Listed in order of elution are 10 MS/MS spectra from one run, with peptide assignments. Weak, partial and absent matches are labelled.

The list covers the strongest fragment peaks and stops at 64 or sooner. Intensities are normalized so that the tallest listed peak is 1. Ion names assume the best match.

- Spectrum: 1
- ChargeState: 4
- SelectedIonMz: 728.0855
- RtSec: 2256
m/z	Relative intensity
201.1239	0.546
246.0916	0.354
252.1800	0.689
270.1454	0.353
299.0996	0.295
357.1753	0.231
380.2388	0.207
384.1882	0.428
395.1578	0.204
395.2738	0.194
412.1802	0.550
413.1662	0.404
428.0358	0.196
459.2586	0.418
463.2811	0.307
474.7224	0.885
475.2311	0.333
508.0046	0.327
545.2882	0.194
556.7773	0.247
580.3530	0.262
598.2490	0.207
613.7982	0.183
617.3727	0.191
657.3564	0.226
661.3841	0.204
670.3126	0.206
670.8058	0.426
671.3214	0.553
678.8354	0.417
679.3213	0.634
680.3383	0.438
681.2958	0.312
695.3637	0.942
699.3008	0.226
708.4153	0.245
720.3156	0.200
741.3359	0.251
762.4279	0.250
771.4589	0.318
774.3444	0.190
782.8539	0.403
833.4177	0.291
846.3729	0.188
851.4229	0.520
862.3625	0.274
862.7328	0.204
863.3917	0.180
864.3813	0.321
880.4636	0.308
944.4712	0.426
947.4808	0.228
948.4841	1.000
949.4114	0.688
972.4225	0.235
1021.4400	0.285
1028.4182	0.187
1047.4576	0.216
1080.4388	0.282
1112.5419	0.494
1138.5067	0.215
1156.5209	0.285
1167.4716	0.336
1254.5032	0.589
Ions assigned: {"741.3359": "y12^2+", "771.4589": "b7", "782.8539": "y13-H3PO4^2+", "864.3813": "y14-H3PO4^2+", "972.4225": "y16-H3PO4^2+"}
Possible identities:
* LLK[Label:2H(4)]PGEEPSEYT[Phospho]DEEDTK[Label:2H(4)]DHNK[Label:2H(4)]QD [30%]
* LLK[Label:2H(4)]PGEEPSEYTDEEDT[Phospho]K[Label:2H(4)]DHNK[Label:2H(4)]QD [10%]
* anything else [60%]
The site of the modification is ambiguous.

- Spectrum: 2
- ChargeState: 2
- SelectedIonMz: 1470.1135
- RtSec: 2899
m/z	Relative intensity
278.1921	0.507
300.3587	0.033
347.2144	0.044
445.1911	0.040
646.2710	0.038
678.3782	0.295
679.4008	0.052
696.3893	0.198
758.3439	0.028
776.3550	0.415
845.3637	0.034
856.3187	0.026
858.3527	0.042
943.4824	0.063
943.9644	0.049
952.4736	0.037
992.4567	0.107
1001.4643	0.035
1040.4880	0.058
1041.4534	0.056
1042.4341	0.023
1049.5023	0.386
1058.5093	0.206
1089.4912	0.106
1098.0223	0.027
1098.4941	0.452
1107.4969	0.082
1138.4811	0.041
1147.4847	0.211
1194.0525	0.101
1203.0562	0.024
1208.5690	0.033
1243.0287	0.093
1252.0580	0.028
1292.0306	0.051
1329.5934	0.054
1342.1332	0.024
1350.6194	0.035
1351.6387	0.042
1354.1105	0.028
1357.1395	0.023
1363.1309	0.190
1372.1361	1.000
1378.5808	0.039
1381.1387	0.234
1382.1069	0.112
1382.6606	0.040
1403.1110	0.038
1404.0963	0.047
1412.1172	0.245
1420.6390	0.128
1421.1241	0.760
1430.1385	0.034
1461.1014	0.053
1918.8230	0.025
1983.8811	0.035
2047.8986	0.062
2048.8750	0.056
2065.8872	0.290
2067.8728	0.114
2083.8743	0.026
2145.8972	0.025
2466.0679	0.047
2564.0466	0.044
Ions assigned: {"278.1921": "y2 +PR[Label:13C(6)]", "445.1911": "y3 +S[Phospho]", "776.3550": "y6 +PPH", "1041.4534": "y18^2+", "1147.4847": "y20^2+ +PD", "1292.0306": "y23^2+ +SSD", "646.2710": "b6", "858.3527": "b8 +PD", "347.2144": "y3-H3PO4", "678.3782": "y6-H3PO4", "758.3439": "y6-H2O", "1983.8811": "y18-H3PO4", "992.4567": "y18-H3PO4^2+", "1098.4941": "y20-H3PO4^2+", "1138.4811": "y20-H2O^2+", "1243.0287": "y23-H3PO4^2+", "2065.8872": "b20-H3PO4", "2564.0466": "b24-H3PO4", "1421.1241": "prec-H3PO4^2+", "1461.1014": "prec-H2O^2+"}
Possible identities:
* LQDSSDPDTGSEEEGSSR[Label:13C(6)]LS[Phospho]PPHS[Phospho]PR[Label:13C(6)] [80%]
* anything else [20%]

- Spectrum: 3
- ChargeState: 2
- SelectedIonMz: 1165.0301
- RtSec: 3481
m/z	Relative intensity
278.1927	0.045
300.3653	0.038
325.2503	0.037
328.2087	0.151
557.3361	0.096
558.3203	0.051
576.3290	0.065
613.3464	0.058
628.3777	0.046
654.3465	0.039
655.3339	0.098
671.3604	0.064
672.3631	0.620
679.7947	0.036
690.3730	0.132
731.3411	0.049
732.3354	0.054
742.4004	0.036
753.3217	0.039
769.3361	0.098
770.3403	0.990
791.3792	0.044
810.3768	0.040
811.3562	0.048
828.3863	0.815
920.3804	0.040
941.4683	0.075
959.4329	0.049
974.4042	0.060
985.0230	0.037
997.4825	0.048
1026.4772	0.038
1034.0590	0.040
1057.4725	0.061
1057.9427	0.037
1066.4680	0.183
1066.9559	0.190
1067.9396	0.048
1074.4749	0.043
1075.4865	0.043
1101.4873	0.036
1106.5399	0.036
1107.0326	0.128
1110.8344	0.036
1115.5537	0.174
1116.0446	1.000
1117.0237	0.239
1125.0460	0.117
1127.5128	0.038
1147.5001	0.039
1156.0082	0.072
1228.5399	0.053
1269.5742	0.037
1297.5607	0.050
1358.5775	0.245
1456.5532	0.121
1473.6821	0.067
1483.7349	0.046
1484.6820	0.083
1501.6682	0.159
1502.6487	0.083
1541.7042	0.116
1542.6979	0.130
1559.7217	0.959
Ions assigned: {"731.3411": "y8", "828.3863": "y9 +P", "941.4683": "y10 +L", "1101.4873": "y11 +C[Carbamidomethyl]", "1559.7217": "y15", "325.2503": "b2 +R[Label:13C(6)]R[Label:13C(6)]", "770.3403": "b5 +YS[Phospho]D", "1501.6682": "b11", "1127.5128": "b19^2+", "810.3768": "y9-H2O", "811.3562": "y9-NH3", "1541.7042": "y15-H2O", "1542.6979": "y15-NH3", "557.3361": "b4-H3PO4", "672.3631": "b5-H3PO4", "753.3217": "b5-NH3", "1473.6821": "a11", "1116.0446": "prec-H3PO4^2+", "1156.0082": "prec-H2O^2+", "732.3354": "internal-PPTYC[Carbamidomethyl]L"}
Possible identities:
* R[Label:13C(6)]R[Label:13C(6)]YS[Phospho]DPPTYC[Carbamidomethyl]LPPASGQTNG [90%]

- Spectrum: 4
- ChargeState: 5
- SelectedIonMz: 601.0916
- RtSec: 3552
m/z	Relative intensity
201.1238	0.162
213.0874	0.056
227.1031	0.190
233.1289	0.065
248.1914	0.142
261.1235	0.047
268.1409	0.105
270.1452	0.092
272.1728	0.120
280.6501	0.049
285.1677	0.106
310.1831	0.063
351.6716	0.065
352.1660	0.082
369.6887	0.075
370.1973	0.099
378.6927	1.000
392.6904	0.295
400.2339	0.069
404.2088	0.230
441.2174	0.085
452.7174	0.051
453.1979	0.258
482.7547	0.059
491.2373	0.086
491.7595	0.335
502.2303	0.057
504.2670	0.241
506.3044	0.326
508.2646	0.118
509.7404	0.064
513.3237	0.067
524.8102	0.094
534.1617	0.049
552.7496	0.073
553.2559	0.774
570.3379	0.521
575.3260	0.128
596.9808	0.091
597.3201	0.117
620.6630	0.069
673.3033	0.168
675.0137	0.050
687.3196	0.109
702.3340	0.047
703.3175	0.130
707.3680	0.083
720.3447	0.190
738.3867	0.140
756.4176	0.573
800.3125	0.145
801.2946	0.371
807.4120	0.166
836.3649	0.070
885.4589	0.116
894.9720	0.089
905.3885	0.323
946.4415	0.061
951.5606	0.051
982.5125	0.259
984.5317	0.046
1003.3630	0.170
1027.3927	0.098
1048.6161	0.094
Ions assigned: no assignments
Possible identities: unassigned

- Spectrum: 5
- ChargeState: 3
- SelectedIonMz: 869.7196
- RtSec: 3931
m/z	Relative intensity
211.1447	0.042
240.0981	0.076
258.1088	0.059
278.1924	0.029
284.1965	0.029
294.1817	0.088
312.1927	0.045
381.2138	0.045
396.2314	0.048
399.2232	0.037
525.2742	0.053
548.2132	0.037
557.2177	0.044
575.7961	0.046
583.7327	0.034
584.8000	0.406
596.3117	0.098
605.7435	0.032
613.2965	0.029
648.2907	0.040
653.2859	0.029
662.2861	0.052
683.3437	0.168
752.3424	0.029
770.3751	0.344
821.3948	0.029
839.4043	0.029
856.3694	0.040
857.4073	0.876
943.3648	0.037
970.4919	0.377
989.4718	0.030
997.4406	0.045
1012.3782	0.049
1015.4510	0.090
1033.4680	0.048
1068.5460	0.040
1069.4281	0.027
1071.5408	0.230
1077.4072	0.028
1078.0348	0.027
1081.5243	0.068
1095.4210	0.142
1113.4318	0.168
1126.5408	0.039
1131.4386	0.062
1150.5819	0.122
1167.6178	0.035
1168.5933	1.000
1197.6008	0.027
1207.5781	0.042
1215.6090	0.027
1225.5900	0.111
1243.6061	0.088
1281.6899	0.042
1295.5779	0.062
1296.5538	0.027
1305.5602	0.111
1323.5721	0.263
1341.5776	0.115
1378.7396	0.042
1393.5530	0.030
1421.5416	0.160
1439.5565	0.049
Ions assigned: {"396.2314": "y3 +NTR[Label:13C(6)]", "525.2742": "y4 +E", "596.3117": "y5 +A", "683.3437": "y6 +S", "770.3751": "y7 +S", "857.4073": "y8 +S", "970.4919": "y9 +I", "1071.5408": "y10 +T", "1168.5933": "y11 +P", "584.8000": "y11^2+", "1378.7396": "y13 +PL", "258.1088": "b2 +EQ", "1439.5565": "b12", "839.4043": "y8-H2O", "1150.5819": "y11-H2O", "575.7961": "y11-H2O^2+", "1126.5408": "y21-H3PO4^2+", "240.0981": "b2-H2O", "943.3648": "b8-H2O", "1131.4386": "b10-H3PO4", "1341.5776": "b12-H3PO4", "1421.5416": "b12-H2O", "211.1447": "internal-PL", "294.1817": "internal-LPT-H2O", "312.1927": "internal-LPT", "399.2232": "internal-PTIS"}
Possible identities:
* EQGT[Phospho]ESR[Label:13C(6)]SST[Phospho]PLPTISSSAENTR[Label:13C(6)] [15%]
* EQGT[Phospho]ESR[Label:13C(6)]S[Phospho]STPLPTISSSAENTR[Label:13C(6)] [15%]
* EQGT[Phospho]ES[Phospho]R[Label:13C(6)]SSTPLPTISSSAENTR[Label:13C(6)] [15%]
* EQGTES[Phospho]R[Label:13C(6)]SST[Phospho]PLPTISSSAENTR[Label:13C(6)] [10%]
* anything else [45%]
The site of the modification is ambiguous.

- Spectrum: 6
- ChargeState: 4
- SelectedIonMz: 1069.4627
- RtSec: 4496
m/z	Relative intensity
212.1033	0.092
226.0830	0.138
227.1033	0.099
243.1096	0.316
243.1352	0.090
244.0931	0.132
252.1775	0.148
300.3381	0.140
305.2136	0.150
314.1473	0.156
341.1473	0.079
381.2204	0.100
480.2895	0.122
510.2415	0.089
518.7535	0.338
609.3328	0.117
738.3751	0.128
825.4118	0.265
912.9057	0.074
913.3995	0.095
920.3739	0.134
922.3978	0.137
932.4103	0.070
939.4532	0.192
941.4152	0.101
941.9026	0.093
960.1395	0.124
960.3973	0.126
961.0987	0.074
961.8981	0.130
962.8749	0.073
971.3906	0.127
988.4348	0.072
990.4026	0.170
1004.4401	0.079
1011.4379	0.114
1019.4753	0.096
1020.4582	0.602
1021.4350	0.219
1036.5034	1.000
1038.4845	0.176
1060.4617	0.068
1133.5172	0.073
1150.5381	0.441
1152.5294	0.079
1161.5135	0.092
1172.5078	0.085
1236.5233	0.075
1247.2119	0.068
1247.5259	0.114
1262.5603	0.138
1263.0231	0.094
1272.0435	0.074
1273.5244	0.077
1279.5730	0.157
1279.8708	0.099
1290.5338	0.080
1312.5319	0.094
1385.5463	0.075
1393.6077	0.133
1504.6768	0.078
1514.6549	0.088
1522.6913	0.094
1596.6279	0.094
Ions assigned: {"252.1775": "y2 +AR[Label:13C(6)]", "381.2204": "y3 +E", "480.2895": "y4 +V", "609.3328": "y5 +E", "738.3751": "y6 +E", "825.4118": "y7 +S", "939.4532": "y8 +N", "1036.5034": "y9 +P", "518.7535": "y9^2+", "1150.5381": "y10 +N", "243.1096": "b2 +NQ", "314.1473": "b3 +A", "1019.4753": "y9-NH3", "510.2415": "y9-NH3^2+", "1133.5172": "y10-NH3", "1262.5603": "y11-NH3", "226.0830": "b2-NH3", "212.1033": "internal-NP", "243.1352": "internal-IE", "244.0931": "internal-DQ", "341.1473": "internal-ENP"}
Possible identities:
* NQATS[Phospho]ATSEK[Label:2H(4)]DNDDDQS[Phospho]DK[Label:2H(4)]GTYTIELENPNSEEVEAR[Label:13C(6)] [10%]
* NQATS[Phospho]ATS[Phospho]EK[Label:2H(4)]DNDDDQSDK[Label:2H(4)]GTYTIELENPNSEEVEAR[Label:13C(6)] [10%]
* NQATSATS[Phospho]EK[Label:2H(4)]DNDDDQS[Phospho]DK[Label:2H(4)]GTYTIELENPNSEEVEAR[Label:13C(6)] [10%]
* NQATSAT[Phospho]SEK[Label:2H(4)]DNDDDQS[Phospho]DK[Label:2H(4)]GTYTIELENPNSEEVEAR[Label:13C(6)] [5%]
* anything else [65%]
The site of the modification is ambiguous.

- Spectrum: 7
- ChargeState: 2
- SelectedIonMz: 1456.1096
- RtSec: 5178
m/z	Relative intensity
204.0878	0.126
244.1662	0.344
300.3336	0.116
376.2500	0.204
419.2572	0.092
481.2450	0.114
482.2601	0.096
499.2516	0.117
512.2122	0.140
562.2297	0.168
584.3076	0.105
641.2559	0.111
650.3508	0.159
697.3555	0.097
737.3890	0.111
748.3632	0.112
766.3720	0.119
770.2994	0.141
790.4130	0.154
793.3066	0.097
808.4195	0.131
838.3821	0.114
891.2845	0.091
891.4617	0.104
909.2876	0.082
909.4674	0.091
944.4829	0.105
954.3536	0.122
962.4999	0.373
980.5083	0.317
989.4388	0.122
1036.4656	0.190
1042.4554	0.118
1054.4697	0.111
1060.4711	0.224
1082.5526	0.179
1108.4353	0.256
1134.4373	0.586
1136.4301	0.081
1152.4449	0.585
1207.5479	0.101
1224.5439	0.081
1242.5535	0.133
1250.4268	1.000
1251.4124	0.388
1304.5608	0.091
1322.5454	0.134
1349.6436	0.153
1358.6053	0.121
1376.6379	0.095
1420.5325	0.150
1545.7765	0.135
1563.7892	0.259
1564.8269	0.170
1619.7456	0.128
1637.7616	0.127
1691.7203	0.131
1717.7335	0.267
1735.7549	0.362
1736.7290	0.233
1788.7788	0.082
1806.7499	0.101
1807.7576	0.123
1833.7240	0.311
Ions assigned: {"244.1662": "y2 +PK", "512.2122": "y4 +ST[Phospho]", "641.2559": "y5 +E", "770.2994": "y6 +E", "1250.4268": "y10", "1420.5325": "y12 +GI", "1833.7240": "y16", "954.3536": "y8-H3PO4", "1152.4449": "y10-H3PO4", "1322.5454": "y12-H3PO4", "1735.7549": "y16-H3PO4", "482.2601": "b5-H3PO4", "562.2297": "b5-H2O", "650.3508": "b7-H3PO4", "737.3890": "b8-H3PO4", "808.4195": "b9-H3PO4", "909.4674": "b10-H3PO4", "989.4388": "b10-H2O", "980.5083": "b11-H3PO4", "1060.4711": "b11-H2O", "499.2516": "internal-PASATA", "584.3076": "internal-PTSQGI"}
Possible identities:
* TLS[Phospho]PTPASATAPTSQGIPTS[Phospho]DEEST[Phospho]PK [75%]
* TLS[Phospho]PTPASATAPTSQGIPT[Phospho]SDEEST[Phospho]PK [10%]
* T[Phospho]LSPTPASATAPTSQGIPT[Phospho]SDEEST[Phospho]PK [5%]
The site of the modification is ambiguous.

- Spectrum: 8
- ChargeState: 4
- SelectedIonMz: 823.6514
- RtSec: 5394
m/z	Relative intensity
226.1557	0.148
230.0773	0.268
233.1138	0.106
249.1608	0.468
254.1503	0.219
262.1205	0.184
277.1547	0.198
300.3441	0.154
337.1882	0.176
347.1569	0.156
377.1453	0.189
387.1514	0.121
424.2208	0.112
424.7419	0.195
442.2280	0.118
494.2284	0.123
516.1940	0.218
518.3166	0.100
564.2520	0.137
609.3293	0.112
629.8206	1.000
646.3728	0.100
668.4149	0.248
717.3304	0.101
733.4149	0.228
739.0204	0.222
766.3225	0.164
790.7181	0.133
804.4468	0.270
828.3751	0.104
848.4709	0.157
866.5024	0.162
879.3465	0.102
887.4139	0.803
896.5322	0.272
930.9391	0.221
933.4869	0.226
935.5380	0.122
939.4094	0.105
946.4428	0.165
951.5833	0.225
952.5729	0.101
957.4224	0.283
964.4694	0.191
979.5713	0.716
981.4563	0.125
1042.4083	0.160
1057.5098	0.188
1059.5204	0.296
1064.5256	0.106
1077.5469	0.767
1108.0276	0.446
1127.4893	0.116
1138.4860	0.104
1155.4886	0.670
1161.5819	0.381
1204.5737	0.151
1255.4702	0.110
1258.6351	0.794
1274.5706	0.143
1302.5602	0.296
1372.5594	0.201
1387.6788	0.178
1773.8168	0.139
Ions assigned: {"518.3166": "y4", "646.3728": "y5 +Q", "804.4468": "y7 +AS", "933.4869": "y8 +E", "1064.5256": "y9 +M", "1161.5819": "y10 +P", "1258.6351": "y11 +P", "629.8206": "y11^2+", "1387.6788": "y12 +E", "1773.8168": "y16", "887.4139": "y16^2+", "930.9391": "y17^2+ +S", "981.4563": "y18^2+ +T", "1108.0276": "y21^2+ +PGV", "739.0204": "y21^3+", "964.4694": "b8", "1077.5469": "b9 +I", "979.5713": "b9-H3PO4", "254.1503": "internal-PGV", "387.1514": "internal-PSSD", "442.2280": "internal-PGVTS", "516.1940": "internal-PSSDE"}
Possible identities:
* T[Phospho]PPR[Label:13C(6)]DLPTIPGVTSPSSDEPPMEASQSHLR[Label:13C(6)] [85%]
* anything else [15%]

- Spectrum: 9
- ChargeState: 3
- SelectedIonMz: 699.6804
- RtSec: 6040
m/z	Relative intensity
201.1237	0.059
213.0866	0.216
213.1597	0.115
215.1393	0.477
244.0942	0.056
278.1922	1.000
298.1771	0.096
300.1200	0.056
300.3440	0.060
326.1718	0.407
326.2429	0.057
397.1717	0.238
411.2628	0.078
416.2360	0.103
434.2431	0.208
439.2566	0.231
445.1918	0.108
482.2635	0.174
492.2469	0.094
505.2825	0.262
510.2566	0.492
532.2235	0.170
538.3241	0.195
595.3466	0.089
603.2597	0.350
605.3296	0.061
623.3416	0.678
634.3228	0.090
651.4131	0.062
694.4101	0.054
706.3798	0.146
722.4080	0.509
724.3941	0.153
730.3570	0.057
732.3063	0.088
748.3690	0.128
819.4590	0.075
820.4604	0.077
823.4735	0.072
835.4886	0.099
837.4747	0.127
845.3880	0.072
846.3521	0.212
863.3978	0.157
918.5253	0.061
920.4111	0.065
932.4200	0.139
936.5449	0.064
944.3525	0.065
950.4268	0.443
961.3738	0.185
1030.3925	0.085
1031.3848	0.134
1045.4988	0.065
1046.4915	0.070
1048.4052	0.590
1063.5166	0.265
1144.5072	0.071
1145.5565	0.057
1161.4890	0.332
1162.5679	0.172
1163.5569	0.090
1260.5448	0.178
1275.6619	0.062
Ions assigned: {"278.1922": "y2 +PR[Label:13C(6)]", "445.1918": "y3 +S[Phospho]", "532.2235": "y4 +S", "603.2597": "y5 +A", "732.3063": "y6 +E", "846.3521": "y7 +N", "961.3738": "y8 +D", "1048.4052": "y9 +S", "1161.4890": "y10 +L", "215.1393": "b2 +LT", "724.3941": "b7", "837.4747": "b8 +I", "936.5449": "b9 +V", "434.2431": "y4-H3PO4", "505.2825": "y5-H3PO4", "634.3228": "y6-H3PO4", "748.3690": "y7-H3PO4", "863.3978": "y8-H3PO4", "944.3525": "y8-NH3", "950.4268": "y9-H3PO4", "1030.3925": "y9-H2O", "1031.3848": "y9-NH3", "1063.5166": "y10-H3PO4", "1275.6619": "y12-H3PO4", "706.3798": "b7-H2O", "819.4590": "b8-H2O", "918.5253": "b9-H2O", "201.1237": "internal-LS", "213.0866": "internal-PD", "213.1597": "internal-IV", "244.0942": "internal-NE", "300.1200": "internal-SPD", "326.1718": "internal-PDI", "326.2429": "internal-IIV", "397.1717": "internal-PSPD", "439.2566": "internal-PDII", "510.2566": "internal-PSPDI", "538.3241": "internal-PDIIV", "623.3416": "internal-PSPDII", "651.4131": "internal-PDIIVL", "820.4604": "b8-H2O isotope"}
Possible identities:
* LTPSPDIIVLSDNEASS[Phospho]PR[Label:13C(6)] [98%]

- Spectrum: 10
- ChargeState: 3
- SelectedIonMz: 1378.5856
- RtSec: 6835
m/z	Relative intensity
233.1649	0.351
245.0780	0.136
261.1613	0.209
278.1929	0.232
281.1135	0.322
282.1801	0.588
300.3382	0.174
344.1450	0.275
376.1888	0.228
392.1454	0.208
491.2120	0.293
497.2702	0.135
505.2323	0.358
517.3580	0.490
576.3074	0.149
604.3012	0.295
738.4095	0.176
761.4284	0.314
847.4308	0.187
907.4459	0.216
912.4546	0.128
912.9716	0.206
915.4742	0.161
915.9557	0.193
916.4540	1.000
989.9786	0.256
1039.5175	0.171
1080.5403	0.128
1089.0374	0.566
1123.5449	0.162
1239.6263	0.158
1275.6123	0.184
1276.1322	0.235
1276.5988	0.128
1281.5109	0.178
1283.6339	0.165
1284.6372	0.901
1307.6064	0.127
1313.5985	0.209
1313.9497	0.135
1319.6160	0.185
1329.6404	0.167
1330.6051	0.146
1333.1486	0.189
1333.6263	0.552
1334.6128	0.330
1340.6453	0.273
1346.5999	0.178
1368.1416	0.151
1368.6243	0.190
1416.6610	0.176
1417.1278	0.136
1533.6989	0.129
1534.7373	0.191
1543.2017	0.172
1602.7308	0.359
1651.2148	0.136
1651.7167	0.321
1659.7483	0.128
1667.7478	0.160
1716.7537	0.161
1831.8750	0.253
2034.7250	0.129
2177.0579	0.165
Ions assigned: {"907.4459": "y16^2+", "1123.5449": "y20^2+", "1284.6372": "y23^2+ +PPQ", "1368.1416": "y24^2+ +S[Phospho]", "261.1613": "b2 +IF", "376.1888": "b3 +D", "505.2323": "b4 +E", "604.3012": "b5 +V", "1417.1278": "y25-NH3^2+", "1533.6989": "y27-H3PO4^2+", "233.1649": "a2", "576.3074": "a5", "344.1450": "internal-DEV", "392.1454": "internal-FDE"}
Possible identities:
* IFDEVM[Oxidation]GC[Carbamidomethyl]FS[Phospho]DS[Phospho]PPQSPTFPEAGHTSLYDEDKVPR selected as M+2 [85%]
* anything else [15%]

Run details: Sample from Homo sapiens. Experimental condition: strain: Jurkat (CD22BBz CAR clone) co-incubated with NALM6; material: cells; time: 15 min co-incubation; extract: phosphopeptides (TiO2 and Fe-NTA enrichment); fraction: high pH fraction 6. Digestion protease: trypsin. Data were collected with HCD fragmentation on Q Exactive HF-X.